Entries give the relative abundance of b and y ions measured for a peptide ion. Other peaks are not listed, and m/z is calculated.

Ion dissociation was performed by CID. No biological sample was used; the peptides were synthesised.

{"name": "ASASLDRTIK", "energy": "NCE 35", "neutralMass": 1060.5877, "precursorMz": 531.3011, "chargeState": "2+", "msms": [[159.08, 5, "b2"], [230.11, 2, "b3"], [260.20, 7, "y2"], [317.15, 7, "b4"], [351.18, 2, "b7^2"], [361.24, 6, "y3"], [373.23, 3, "y6^2"], [401.71, 8, "b8^2"], [416.75, 36, "y7^2"], [430.23, 2, "b5"], [452.27, 76, "y8^2"], [458.25, 6, "b9^2"], [495.78, 57, "y9^2"], [517.35, 100, "y4"], [545.26, 15, "b6"], [632.37, 38, "y5"], [701.36, 9, "b7"], [745.46, 22, "y6"], [802.41, 25, "b8"], [832.49, 31, "y7"], [903.53, 15, "y8"], [915.49, 82, "b9"]]}

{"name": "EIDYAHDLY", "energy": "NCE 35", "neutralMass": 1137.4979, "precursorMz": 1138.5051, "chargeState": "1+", "msms": [[547.25, 16, "y4"], [592.26, 2, "b5"], [618.29, 6, "y5"], [729.32, 16, "b6"], [781.35, 12, "y6"], [844.35, 49, "b7"], [896.38, 8, "y7"], [957.43, 100, "b8"], [1009.46, 2, "y8"]]}

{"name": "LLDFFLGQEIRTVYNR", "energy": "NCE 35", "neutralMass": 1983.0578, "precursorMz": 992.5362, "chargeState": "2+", "msms": [[342.20, 2, "b3"], [452.23, 2, "y3"], [551.29, 1, "y4"], [618.33, 3, "y10^2"], [636.34, 1, "b5"], [652.34, 5, "y5"], [666.87, 2, "b11^2"], [674.87, 2, "y11^2"], [717.39, 2, "b12^2"], [748.40, 2, "y12^2"], [749.42, 2, "b6"], [766.93, 1, "b13^2"], [806.44, 2, "b7"], [821.94, 100, "y13^2"], [848.46, 11, "b14^2"], [879.45, 7, "y14^2"], [905.48, 1, "b15^2"], [921.53, 6, "y7"], [934.50, 1, "b8"], [935.99, 27, "y15^2"], [1063.55, 2, "b9"], [1176.63, 2, "b10"], [1332.73, 6, "b11"], [1532.85, 2, "b13"], [1809.95, 4, "b15"]]}

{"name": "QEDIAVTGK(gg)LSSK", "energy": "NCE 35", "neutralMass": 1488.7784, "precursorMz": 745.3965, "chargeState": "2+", "msms": [[234.14, 2, "y2"], [258.11, 4, "b2"], [321.18, 9, "y3"], [367.21, 1, "y6^2"], [373.14, 6, "b3"], [417.74, 2, "y7^2"], [434.26, 11, "y4"], [467.27, 4, "y8^2"], [486.22, 11, "b4"], [502.79, 3, "y9^2"], [528.77, 4, "b9^2"], [557.26, 10, "b5"], [559.33, 8, "y10^2"], [585.31, 3, "b10^2"], [616.85, 8, "y11^2"], [656.33, 16, "b6"], [672.34, 6, "b12^2"], [676.40, 10, "y5"], [681.37, 11, "y12^2"], [733.42, 38, "y6"], [757.37, 3, "b7"], [814.39, 1, "b8"], [834.47, 100, "y7"], [933.54, 45, "y8"], [1004.57, 48, "y9"], [1056.53, 4, "b9"], [1117.66, 6, "y10"], [1169.62, 6, "b10"], [1232.68, 10, "y11"], [1256.65, 4, "b11"], [1343.68, 5, "b12"], [1361.73, 2, "y12"]]}

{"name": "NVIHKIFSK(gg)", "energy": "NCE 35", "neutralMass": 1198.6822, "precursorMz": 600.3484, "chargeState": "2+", "msms": [[214.12, 13, "b2"], [261.16, 18, "y1"], [304.67, 1, "y4^2"], [327.20, 16, "b3"], [348.19, 32, "y2"], [426.76, 1, "b7^2"], [437.25, 13, "y6^2"], [464.26, 14, "b4"], [470.27, 7, "b8^2"], [493.79, 100, "y7^2"], [495.26, 34, "y3"], [543.33, 55, "y8^2"], [592.36, 59, "b5"], [608.34, 6, "y4"], [705.44, 20, "b6"], [736.44, 28, "y5"], [852.51, 22, "b7"], [873.49, 57, "y6"], [939.54, 12, "b8"], [986.58, 31, "y7"]]}

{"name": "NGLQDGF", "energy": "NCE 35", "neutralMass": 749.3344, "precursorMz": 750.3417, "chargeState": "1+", "msms": [[223.11, 2, "y2"], [285.16, 64, "b3"], [338.13, 1, "y3"], [413.21, 39, "b4"], [466.19, 100, "y4"], [528.24, 97, "b5"], [579.28, 22, "y5"], [585.26, 59, "b6"], [636.30, 14, "y6"]]}

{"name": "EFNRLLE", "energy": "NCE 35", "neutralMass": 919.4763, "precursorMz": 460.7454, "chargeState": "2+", "msms": [[148.06, 100, "y1"], [261.14, 51, "y2"], [277.12, 5, "b2"], [330.68, 5, "b5^2"], [374.23, 7, "y3"], [387.22, 34, "b6^2"], [530.33, 7, "y4"], [547.26, 5, "b4"], [644.37, 20, "y5"], [660.35, 20, "b5"], [773.43, 73, "b6"]]}

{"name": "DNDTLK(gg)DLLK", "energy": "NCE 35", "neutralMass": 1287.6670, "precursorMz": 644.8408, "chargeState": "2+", "msms": [[230.08, 8, "b2"], [260.20, 11, "y2"], [345.10, 10, "b3"], [373.28, 15, "y3"], [401.19, 2, "b6^2"], [422.27, 3, "y6^2"], [446.15, 16, "b4"], [472.79, 8, "y7^2"], [488.31, 56, "y4"], [515.25, 2, "b8^2"], [530.31, 28, "y8^2"], [559.24, 14, "b5"], [571.79, 2, "b9^2"], [587.33, 100, "y9^2"], [730.45, 84, "y5"], [801.37, 17, "b6"], [843.53, 45, "y6"], [916.40, 10, "b7"], [944.58, 37, "y7"], [1029.48, 10, "b8"], [1059.60, 21, "y8"], [1142.57, 23, "b9"]]}

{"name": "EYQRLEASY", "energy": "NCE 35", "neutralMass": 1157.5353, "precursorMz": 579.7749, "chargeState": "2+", "msms": [[182.08, 57, "y1"], [269.11, 100, "y2"], [293.11, 6, "b2"], [340.15, 58, "y3"], [410.20, 2, "b6^2"], [421.17, 5, "b3"], [433.72, 5, "y7^2"], [445.72, 6, "b7^2"], [469.19, 24, "y4"], [489.24, 77, "b8^2"], [515.25, 5, "y8^2"], [690.36, 21, "b5"], [738.38, 17, "y6"], [819.40, 75, "b6"], [866.44, 18, "y7"], [890.44, 70, "b7"], [977.47, 53, "b8"]]}

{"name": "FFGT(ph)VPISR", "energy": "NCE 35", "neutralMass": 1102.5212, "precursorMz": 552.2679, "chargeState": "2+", "msms": [[175.12, 2, "y1"], [262.15, 2, "y2"], [295.14, 14, "b2"], [352.17, 5, "b3"], [375.24, 3, "y3"], [376.69, 3, "y6^2"], [405.20, 1, "y7^2"], [472.29, 100, "y4"], [478.73, 11, "y8^2"], [533.18, 2, "b4"], [571.36, 19, "y5"], [632.25, 10, "b5"], [729.30, 2, "b6"], [752.37, 2, "y6"], [809.39, 34, "y7"], [842.38, 3, "b7"], [929.42, 1, "b8"], [956.46, 3, "y8"]]}

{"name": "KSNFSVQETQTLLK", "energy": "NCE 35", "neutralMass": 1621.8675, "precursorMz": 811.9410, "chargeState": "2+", "msms": [[260.20, 14, "y2"], [330.18, 4, "b3"], [373.28, 12, "y3"], [396.21, 1, "b7^2"], [416.74, 1, "y7^2"], [460.73, 10, "b8^2"], [474.33, 20, "y4"], [477.25, 10, "b4"], [480.77, 3, "y8^2"], [511.25, 2, "b9^2"], [530.31, 3, "y9^2"], [564.28, 12, "b5"], [573.82, 4, "y10^2"], [602.39, 12, "y5"], [625.80, 19, "b11^2"], [647.36, 7, "y11^2"], [663.35, 43, "b6"], [682.35, 7, "b12^2"], [703.43, 54, "y6"], [704.38, 19, "y12^2"], [738.89, 8, "b13^2"], [747.89, 10, "y13^2"], [791.40, 19, "b7"], [832.48, 42, "y7"], [920.45, 27, "b8"], [960.54, 100, "y8"], [1021.49, 14, "b9"], [1059.60, 51, "y9"], [1146.64, 94, "y10"], [1149.55, 14, "b10"], [1250.60, 17, "b11"], [1293.70, 29, "y11"], [1363.69, 37, "b12"], [1407.75, 21, "y12"], [1476.77, 42, "b13"], [1494.78, 49, "y13"]]}

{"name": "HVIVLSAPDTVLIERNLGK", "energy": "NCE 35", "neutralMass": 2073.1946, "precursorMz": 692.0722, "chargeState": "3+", "msms": [[237.13, 10, "b2"], [350.22, 5, "b3"], [449.29, 5, "b4"], [471.79, 1, "y8^2"], [562.37, 5, "b5"], [566.82, 1, "b11^2"], [571.85, 4, "y10^2"], [587.36, 2, "y5"], [623.36, 1, "b12^2"], [649.40, 3, "b6"], [677.89, 7, "y12^2"], [679.91, 2, "b13^2"], [713.41, 6, "y13^2"], [716.40, 3, "y6"], [720.44, 3, "b7"], [756.92, 14, "y14^2"], [813.46, 13, "y15^2"], [822.48, 1, "b15^2"], [829.49, 2, "y7"], [863.00, 25, "y16^2"], [919.54, 100, "y17^2"], [936.04, 3, "b17^2"], [942.57, 2, "y8"], [964.55, 3, "b18^2"], [969.08, 13, "y18^2"], [1041.64, 2, "y9"], [1142.69, 1, "y10"], [1354.77, 2, "y12"]]}